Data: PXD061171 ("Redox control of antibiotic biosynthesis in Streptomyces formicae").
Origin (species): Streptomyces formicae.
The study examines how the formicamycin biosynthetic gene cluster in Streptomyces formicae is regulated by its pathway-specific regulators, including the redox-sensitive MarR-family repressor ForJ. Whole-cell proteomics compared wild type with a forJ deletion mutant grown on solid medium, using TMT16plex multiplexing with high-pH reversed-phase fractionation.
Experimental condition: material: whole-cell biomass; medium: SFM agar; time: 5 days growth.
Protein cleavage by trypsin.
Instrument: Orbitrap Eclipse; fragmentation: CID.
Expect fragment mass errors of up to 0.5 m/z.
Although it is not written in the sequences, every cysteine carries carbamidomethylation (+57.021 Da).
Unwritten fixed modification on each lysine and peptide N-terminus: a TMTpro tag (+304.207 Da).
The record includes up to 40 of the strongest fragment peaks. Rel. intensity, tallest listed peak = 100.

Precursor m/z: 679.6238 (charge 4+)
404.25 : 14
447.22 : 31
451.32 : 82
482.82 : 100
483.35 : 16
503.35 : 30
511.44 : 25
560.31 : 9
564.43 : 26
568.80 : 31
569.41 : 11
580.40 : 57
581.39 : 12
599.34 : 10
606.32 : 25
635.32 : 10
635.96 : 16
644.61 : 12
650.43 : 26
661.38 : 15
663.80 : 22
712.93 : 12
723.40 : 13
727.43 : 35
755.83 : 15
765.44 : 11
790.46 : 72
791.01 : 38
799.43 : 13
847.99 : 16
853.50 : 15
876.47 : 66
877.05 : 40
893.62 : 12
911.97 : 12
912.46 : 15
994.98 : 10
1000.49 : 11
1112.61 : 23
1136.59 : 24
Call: VVFDQAGDPVLSDIEVFEK
Est. probability: 99%
Mass error: -0.1 ppm; Share of listed intensity explained: 58%; Cleavages seen: 12 of 18; Source protein: Dipeptide-binding ABC transporter, periplasmic substrate-binding component (KY5_5211, A0A291QEU3); Residues: 523-541; Protein's organism: Streptomyces formicae; Specificity: one end was not made by the enzyme
Marked peaks: b1+ 404.25 | b5++ 447.22 | y1+ 451.32 | b2+ 503.35 | b7++ 511.44 | b8++ 568.80 | y2+ 580.40 | y2+ iso1 581.39 | y8++ 635.96 | b3+ 650.43 | b11++ 723.40 | y3+ 727.43 | b4+ 765.44 | y11++ 790.46 | y12++ 847.99 | y13++ 876.47 | b5+ 893.62 | y14++ 912.46 | b16++ 994.98 | b8+ 1136.59